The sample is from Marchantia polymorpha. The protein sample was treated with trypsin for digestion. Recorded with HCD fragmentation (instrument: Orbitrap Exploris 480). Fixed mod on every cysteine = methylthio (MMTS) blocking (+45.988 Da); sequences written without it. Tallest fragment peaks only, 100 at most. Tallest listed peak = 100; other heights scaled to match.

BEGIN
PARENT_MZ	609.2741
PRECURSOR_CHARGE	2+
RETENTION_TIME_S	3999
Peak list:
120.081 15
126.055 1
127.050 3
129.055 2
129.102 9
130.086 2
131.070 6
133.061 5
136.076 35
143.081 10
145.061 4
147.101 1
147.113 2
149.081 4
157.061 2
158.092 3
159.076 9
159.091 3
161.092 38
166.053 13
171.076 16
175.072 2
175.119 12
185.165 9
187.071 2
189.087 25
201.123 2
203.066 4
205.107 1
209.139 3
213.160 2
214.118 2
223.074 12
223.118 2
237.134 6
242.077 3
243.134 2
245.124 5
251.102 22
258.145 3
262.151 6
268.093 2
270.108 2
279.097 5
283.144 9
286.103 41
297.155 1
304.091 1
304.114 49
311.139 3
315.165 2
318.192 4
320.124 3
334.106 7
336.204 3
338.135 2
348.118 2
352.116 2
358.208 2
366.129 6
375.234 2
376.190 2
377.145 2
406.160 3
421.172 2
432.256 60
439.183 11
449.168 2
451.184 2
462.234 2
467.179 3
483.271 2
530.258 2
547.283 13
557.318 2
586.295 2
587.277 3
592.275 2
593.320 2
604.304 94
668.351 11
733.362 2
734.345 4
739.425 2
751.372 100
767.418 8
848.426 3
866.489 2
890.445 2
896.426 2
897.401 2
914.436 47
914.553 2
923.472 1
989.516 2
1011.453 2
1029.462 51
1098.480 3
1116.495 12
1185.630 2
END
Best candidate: TSDYFGDGLSR (0.99)
Theoretical neutral mass: 1216.5360 Da
Precursor mass error: -2.0 ppm
Bonds covered: 10 of 10
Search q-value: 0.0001
Ions assigned: y1 = 175.12, y2 = 262.15, y3 = 375.23, y4 = 432.26, y5 = 547.28, y6 = 604.30, y7 = 751.37, y7^2+ = 376.19, y8 = 914.44, y9 = 1029.46, y10 = 1116.50, b2 = 189.09, b3 = 304.11, b4 = 467.18, y1-NH3 = 158.09, y2-NH3 = 245.12, y3-NH3 = 358.21, y5-NH3 = 530.26, y6-H2O = 586.30, y6-NH3 = 587.28, y7-H2O = 733.36, y7-NH3 = 734.35, y8-H2O = 896.43, y8-NH3 = 897.40, y9-H2O = 1011.45, y10-H2O = 1098.48, b2-H2O = 171.08, b3-H2O = 286.10, b4-H2O = 449.17, a2 = 161.09, a4 = 439.18, int(SD-CO) = 175.07, int(LS) = 201.12, int(SD) = 203.07, int(DY-CO) = 251.10, int(GLS) = 258.15, int(DY) = 279.10, int(YF-CO) = 283.14, int(YF) = 311.14, int(FGD) = 320.12, int(SDY-H2O) = 348.12, int(SDY) = 366.13, int(FGDG) = 377.15, F immonium = 120.08, Y immonium = 136.08